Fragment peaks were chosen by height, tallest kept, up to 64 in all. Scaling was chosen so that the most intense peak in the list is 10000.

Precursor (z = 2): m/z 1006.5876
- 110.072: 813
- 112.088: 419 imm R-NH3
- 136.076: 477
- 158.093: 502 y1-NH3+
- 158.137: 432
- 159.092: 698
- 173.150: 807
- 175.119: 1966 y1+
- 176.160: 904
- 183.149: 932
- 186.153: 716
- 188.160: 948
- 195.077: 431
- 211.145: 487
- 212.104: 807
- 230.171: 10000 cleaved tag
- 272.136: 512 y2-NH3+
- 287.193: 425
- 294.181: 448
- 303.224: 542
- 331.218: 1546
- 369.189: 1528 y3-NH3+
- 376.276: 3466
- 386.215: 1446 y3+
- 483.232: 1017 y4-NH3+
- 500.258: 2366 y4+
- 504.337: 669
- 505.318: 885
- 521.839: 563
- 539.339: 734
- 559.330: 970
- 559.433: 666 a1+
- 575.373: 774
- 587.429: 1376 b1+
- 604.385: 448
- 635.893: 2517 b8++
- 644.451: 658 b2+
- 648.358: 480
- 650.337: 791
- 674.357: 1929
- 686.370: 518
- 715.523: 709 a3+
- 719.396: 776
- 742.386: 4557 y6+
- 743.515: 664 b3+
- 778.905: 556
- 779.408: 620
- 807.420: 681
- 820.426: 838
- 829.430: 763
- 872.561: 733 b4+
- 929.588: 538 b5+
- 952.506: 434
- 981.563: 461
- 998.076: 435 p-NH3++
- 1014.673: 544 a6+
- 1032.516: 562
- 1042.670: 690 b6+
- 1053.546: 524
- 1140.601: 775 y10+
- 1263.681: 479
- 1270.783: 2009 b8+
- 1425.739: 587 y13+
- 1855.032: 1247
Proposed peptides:
- [+229.1629]-K[+229.1629]GVEGLIDIENPNR, probability 99%
Modified residues: a TMT 6/10/11-plex tag on the N-terminus and a TMT 6/10/11-plex tag on K1; Calculated monoisotopic mass: 2011.1468 Da; Mass error: +6.9 ppm; Explained intensity: 54%; Cleavages seen: 10 of 13; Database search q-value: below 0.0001; Residues the ladder does not order: I7-D8, I9-E10, P12-N13

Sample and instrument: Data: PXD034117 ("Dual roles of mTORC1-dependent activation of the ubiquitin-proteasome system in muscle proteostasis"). Taxonomy: Mus musculus. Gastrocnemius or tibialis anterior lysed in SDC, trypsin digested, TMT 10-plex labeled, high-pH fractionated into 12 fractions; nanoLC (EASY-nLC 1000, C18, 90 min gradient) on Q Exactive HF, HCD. The sample: material: skeletal muscle. The protease here was trypsin. Instrument = Q Exactive HF.